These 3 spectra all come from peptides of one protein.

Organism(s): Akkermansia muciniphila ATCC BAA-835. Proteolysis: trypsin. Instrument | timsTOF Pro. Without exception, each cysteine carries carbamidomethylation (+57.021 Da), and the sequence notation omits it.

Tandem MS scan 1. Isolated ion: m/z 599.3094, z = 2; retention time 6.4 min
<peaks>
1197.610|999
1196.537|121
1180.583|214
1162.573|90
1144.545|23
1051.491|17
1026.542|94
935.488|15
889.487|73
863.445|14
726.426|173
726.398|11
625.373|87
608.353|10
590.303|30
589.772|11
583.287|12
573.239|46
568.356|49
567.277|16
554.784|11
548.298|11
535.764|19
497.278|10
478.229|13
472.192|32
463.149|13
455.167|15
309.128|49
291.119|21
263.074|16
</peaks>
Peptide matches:
  GNHYTGPARPK, confident
Annotated peaks: b3-H2O (291.119) | b3 (309.128) | b4-NH3 (455.167) | b4 (472.192) | y5 (568.356) | b5 (573.239) | prec-H2O 2+ (590.303) | y6-NH3 (608.353) | y6 (625.373) | y7 (726.426) | y8 (889.487) | y9 (1026.542) | b10 (1051.491) | prec (1197.610)

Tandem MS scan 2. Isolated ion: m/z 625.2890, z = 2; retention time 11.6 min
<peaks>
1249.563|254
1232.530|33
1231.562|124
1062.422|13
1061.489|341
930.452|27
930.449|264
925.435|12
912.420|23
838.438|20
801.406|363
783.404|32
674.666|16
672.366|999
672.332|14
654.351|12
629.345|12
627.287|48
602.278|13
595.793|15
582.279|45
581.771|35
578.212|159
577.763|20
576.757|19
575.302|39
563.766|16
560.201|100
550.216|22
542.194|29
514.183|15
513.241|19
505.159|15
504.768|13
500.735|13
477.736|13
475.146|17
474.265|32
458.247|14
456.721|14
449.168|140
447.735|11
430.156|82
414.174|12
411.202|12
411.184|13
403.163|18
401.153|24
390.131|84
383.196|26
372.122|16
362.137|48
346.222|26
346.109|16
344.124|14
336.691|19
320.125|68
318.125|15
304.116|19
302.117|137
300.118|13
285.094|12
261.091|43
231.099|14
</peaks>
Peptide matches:
  STMEEPTEGLR, confident
Annotated peaks: internal TE (231.099) | internal ME (261.091) | b3-H2O (302.117) | b3 (320.125) | internal TME-H2O (344.124) | internal TME (362.137) | internal MEE-H2O (372.122) | internal MEE (390.131) | b4 (449.168) | y8-H2O 2+ (456.721) | y4 (474.265) | a5 (550.216) | b5-H2O (560.201) | b5 (578.212) | y10 2+ (581.771) | y6-H2O (654.351) | y6 (672.366) | y7-H2O (783.404) | y7 (801.406) | y8 (930.452) | y9 (1061.489) | prec (1249.563)

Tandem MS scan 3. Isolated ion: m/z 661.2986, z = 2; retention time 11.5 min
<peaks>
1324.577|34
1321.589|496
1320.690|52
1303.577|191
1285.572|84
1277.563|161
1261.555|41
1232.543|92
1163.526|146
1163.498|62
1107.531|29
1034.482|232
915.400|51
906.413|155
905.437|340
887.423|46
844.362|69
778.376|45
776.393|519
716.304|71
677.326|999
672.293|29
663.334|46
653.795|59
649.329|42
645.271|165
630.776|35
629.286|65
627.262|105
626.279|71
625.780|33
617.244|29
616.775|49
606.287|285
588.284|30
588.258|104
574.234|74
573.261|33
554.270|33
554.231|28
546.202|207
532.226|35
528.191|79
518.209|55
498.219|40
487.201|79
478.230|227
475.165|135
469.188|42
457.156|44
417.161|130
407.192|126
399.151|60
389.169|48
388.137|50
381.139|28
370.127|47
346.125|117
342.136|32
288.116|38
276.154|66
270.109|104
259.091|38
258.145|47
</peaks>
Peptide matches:
  ASEEEVAQAMEK, confident
Annotated peaks: y2-H2O (258.145) | internal EE (259.091) | b3-H2O (270.109) | y2 (276.154) | b3 (288.116) | internal SEE (346.125) | internal EEE (388.137) | b4-H2O (399.151) | y3 (407.192) | b4 (417.161) | internal SEEE (475.165) | y4 (478.230) | internal EEEV (487.201) | a5 (518.209) | b5-H2O (528.191) | b5 (546.202) | y10-H2O 2+ (573.261) | y5-H2O (588.284) | y5 (606.287) | y11-H2O 2+ (616.775) | y11 2+ (625.780) | b6-H2O (627.262) | b6 (645.271) | y6 (677.326) | b7 (716.304) | y7 (776.393) | b8 (844.362) | y8-H2O (887.423) | y8 (905.437) | b9 (915.400) | y9 (1034.482) | y10 (1163.526) | y11-H2O (1232.543) | prec (1321.589)

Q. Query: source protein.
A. Uncharacterized protein (Amuc_1704, B2UMG6).

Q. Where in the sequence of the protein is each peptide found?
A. STMEEPTEGLR (103-113), GNHYTGPARPK (368-378), ASEEEVAQAMEK (421-432).

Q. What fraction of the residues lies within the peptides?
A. The peptides cover 34 of the 547 residues, i.e. 6%.